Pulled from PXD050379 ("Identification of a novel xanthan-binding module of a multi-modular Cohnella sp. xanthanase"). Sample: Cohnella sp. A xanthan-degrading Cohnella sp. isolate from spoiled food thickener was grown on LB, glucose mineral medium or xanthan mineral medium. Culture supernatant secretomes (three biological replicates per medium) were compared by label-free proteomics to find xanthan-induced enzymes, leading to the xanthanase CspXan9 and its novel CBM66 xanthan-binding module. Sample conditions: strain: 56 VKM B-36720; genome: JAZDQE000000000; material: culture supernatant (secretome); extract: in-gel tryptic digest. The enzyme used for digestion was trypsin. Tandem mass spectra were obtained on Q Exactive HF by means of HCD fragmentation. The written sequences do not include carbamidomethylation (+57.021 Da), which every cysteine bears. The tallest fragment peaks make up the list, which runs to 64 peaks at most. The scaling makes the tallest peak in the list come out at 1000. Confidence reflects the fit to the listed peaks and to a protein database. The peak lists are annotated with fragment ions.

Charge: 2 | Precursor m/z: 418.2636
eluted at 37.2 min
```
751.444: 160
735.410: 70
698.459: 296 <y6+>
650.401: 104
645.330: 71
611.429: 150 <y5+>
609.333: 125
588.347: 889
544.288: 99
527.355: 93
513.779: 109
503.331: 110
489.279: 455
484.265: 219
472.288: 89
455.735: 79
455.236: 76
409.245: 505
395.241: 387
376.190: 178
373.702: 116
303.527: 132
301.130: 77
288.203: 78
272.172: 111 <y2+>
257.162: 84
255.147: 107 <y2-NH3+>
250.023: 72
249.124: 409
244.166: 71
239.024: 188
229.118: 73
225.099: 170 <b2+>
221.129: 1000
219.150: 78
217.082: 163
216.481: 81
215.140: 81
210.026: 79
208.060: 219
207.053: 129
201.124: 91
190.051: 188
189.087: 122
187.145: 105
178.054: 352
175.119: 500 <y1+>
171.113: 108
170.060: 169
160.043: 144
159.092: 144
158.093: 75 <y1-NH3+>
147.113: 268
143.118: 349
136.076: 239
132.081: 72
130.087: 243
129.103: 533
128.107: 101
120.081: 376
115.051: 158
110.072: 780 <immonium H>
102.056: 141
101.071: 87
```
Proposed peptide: HSILLPR (fairly high, 90%)
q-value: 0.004
Precursor neutral mass: 834.513 Da